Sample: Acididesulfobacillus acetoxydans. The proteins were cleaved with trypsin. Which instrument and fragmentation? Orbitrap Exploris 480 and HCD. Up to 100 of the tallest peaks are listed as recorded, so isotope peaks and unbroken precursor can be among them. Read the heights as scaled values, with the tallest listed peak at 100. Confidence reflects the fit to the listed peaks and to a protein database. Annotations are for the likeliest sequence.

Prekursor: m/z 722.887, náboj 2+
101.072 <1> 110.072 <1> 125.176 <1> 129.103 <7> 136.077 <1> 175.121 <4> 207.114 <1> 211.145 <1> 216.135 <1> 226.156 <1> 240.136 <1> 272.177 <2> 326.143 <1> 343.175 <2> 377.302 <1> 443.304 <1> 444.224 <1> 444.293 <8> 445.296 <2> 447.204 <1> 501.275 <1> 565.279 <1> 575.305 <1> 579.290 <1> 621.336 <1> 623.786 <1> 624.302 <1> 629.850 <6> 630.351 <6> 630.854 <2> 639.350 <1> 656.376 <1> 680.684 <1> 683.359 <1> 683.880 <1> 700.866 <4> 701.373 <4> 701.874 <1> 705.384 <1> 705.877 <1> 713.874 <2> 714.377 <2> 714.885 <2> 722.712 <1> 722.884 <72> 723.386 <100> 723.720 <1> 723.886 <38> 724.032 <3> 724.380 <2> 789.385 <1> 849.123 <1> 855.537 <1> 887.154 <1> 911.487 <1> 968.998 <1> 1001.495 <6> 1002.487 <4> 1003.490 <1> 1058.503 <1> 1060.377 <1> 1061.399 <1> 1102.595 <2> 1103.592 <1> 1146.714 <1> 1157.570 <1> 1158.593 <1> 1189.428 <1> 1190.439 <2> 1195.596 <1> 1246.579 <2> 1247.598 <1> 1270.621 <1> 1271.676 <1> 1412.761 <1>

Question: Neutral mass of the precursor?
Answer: Using (m/z − 1.00728) × 2, the mass is 1443.759 Da.

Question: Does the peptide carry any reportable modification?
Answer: Negative.

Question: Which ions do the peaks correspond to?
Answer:
y1 +R 175.121
y4 +GVL 444.293
y6 +PD 656.376
y9²⁺ +PFT 501.275
y10 +T 1102.595
y11²⁺ +R 629.850
b3 +ADR 343.175
b4 +T 444.224
b7 +PFT 789.385
b10 +PDG 1058.503
b11 +V 1157.570
b11²⁺ 579.290
b12 +L 1270.621
y6-NH3 639.350
y11-NH3²⁺ 621.336
b3-NH3 326.143
p-H2O²⁺ 713.874
p-NH3²⁺ 714.377
p²⁺ 722.884
y4 13C 445.296
y11²⁺ 13C 630.351
y11²⁺ 13C2 630.854
p-NH3²⁺ 13C 714.885
p²⁺ 13C 723.386
p²⁺ 13C2 723.886
y10 13C 1103.592

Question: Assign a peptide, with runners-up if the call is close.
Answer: ADRTPFTPDGVLR
Assignment confidence: confident, 99%

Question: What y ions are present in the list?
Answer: y1, y4, y6, y9, y10 and y11.

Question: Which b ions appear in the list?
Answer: b3, b4, b7, b10, b11 and b12.

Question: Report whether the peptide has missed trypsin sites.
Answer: 1, C-terminal to R3.

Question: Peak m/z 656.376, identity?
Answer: Peak m/z 656.376 -> y6: the last 6 residues (PDGVLR), charge 1+.